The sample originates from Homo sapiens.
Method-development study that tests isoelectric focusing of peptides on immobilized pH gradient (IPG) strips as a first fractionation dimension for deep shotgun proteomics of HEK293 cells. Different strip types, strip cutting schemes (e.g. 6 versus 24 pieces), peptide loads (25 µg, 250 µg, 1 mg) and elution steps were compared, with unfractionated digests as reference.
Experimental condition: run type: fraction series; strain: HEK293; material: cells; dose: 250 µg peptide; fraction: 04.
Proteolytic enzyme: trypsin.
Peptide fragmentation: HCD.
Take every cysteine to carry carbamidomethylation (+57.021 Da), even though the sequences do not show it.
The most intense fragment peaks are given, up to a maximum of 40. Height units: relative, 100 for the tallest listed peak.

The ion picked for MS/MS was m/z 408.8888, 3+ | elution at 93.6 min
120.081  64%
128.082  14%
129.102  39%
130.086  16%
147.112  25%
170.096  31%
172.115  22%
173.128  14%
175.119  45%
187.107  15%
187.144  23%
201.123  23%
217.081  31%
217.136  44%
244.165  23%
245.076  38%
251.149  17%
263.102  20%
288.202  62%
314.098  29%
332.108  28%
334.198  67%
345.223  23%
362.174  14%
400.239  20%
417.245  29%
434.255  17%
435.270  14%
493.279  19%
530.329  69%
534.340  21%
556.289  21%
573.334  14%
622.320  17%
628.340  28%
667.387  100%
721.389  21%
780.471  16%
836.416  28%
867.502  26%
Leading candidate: IDESIHLQ[Deamidated]LR - firm
PTMs: deamidation on Q8
Elemental formula: C53H89N15O18
Error: -5.2 ppm
Intensity explained: 46%
Cleavages seen: 8 of 9
Protein match: Eukaryotic translation initiation factor 3 subunit L (EIF3L, Q9Y262)
Residues: 382-391
Organism: Homo sapiens
Observed mass: 1223.645 Da
Peak annotations:
y1 175.12
a2 201.12
y2 288.20
int. DES-H2O 314.10
int. DES 332.11
y5 2+ 334.20
y3 417.25
y7 2+ 434.26
int. IHLQ[Deamidated] 493.28
y4 530.33
y9 2+ 556.29
y5 667.39
y6 780.47
y7 867.50